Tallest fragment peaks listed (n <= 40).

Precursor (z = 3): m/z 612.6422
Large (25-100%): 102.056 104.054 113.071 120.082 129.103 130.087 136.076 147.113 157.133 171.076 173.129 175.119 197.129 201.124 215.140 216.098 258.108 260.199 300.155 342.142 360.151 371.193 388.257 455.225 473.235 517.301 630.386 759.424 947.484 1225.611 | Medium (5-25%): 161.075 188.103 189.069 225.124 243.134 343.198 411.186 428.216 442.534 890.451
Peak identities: {"immonium E": 102.056, "immonium M": 104.054, "y1-H2O": 129.103, "y1-NH3": 130.087, "y1": 147.113, "int(GM-CO)": 161.075, "a2": 173.129, "int(NT-CO)": 188.103, "int(GM)": 189.069, "int(TL-H2O)": 197.129, "b2": 201.124, "int(TL)": 215.140, "int(NT)": 216.098, "int(EI-H2O)": 225.124, "int(EI)": 243.134, "int(EGA)": 258.108, "y2": 260.199, "int(IEG)": 300.155, "int(SGNT)": 360.151, "int(IEGA)": 371.193, "y4": 388.257, "b5-H2O": 455.225, "b5": 473.235, "y5": 517.301, "y6": 630.386, "y7": 759.424, "y8": 890.451, "y9": 947.484}
Putative peptide: ISGNTLDSTGMEIEGAIK
How sure: near certain, 99%
Lower-ranked matches: none in contention
Molecular formula: C76H130N20O30S | Backbone bonds with an ion: 10 of 17 | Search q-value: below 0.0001 | Observed mass: 1834.905 Da | Residues whose order the peaks leave open: I1-S2, G3-T5, L6-T9, G15-A16

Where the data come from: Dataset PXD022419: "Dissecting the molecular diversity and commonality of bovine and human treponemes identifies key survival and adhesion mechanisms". The sample: material: cell pellet. Digestion enzyme: trypsin. The peptides were measured on Q Exactive.